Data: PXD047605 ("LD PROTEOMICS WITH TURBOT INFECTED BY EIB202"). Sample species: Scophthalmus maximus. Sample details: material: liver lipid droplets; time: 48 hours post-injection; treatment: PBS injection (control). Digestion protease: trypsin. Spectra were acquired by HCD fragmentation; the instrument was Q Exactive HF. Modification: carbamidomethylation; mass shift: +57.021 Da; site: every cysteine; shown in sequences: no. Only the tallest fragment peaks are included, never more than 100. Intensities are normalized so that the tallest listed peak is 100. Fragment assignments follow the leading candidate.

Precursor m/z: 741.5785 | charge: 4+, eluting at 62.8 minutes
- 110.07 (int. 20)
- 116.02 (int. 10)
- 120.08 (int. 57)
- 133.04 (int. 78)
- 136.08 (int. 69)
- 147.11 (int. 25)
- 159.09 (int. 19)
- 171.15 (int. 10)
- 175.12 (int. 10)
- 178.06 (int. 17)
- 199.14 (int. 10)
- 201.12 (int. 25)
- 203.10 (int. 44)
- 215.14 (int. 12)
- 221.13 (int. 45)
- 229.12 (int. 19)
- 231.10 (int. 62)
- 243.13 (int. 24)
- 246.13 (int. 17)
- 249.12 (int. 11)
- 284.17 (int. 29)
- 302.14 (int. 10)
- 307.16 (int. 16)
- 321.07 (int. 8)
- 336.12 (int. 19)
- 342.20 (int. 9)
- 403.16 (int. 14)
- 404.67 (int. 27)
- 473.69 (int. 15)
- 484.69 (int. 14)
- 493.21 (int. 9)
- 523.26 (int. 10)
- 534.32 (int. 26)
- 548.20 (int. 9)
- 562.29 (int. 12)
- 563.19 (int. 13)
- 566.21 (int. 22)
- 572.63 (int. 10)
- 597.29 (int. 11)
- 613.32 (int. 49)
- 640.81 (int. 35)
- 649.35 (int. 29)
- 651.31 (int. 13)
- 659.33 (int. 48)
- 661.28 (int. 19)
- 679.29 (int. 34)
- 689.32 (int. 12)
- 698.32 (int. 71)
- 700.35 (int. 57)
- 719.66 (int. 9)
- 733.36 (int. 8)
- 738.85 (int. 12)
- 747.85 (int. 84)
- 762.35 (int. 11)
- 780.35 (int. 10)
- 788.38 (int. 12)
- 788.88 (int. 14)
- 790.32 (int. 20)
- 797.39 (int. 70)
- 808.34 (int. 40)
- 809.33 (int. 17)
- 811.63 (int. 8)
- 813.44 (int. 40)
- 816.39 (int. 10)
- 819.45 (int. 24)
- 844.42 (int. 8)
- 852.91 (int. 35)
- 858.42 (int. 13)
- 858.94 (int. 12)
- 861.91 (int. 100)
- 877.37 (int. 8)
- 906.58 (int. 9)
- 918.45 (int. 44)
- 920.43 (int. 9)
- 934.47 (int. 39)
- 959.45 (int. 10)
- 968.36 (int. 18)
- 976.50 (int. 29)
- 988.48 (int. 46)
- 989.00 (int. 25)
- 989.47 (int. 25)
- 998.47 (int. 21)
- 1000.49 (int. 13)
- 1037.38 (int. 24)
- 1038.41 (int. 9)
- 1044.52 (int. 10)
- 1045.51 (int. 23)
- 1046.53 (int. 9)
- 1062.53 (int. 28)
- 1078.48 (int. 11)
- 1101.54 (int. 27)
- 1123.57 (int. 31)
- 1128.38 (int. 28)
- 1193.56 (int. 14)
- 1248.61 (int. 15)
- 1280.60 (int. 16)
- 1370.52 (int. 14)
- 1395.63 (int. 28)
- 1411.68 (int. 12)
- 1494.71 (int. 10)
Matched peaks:
ion	m/z
y1	147.11
y2	284.17
y4	534.32
y5	649.35
y7	819.45
y8	934.47
y9	1062.53
y10	1193.56
y10^2+	597.29
y11	1280.60
y11^2+	640.81
y12	1395.63
y12^2+	698.32
y13	1494.71
y13^2+	747.85
y14^2+	797.39
y15^2+	861.91
y16^2+	918.45
y17^2+	998.47
y18^2+	1078.48
b2	231.10
b5	566.21
b6	679.29
b7	808.34
b8	968.36
b9	1128.38
b11	1370.52
y9-H2O	1044.52
y9-NH3	1045.51
y9-NH3^2+	523.26
y12-H2O^2+	689.32
y13-H2O^2+	738.85
y14-H2O^2+	788.38
y14-NH3^2+	788.88
y15-H2O^2+	852.91
y17-H2O^2+	989.47
b5-H2O	548.20
b6-H2O	661.28
b7-H2O	790.32
a2	203.10
int. VV-CO	171.15
int. VV	199.14
int. DL-CO	201.12
int. LE-CO	215.14
int. DL	229.12
int. LE	243.13
int. VDS	302.14
int. CC	321.07
int. YGD	336.12
int. IEV	342.20
int. LEC	403.16
int. LECC	563.19
immonium H	110.07
immonium C(cam)	133.04
immonium Y	136.08
Best hit: TEYGDLECCIEVVDSMQDAVDHIHK [near certain]
Modified residues: only the fixed ones
Theoretical neutral mass: 2962.2783 Da
Error: +2.2 ppm
Cleavages seen: 19 of 24
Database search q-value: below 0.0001
Looks chimeric with: TFPYHNDLIFYLSPHGFR, 3+, precursor 742.04. Ions: y1 175.12, b2 249.12, y5 613.32, y6 700.35, y7 813.44, y8 976.50, b9 1101.54, y9 1123.57, b10 1248.61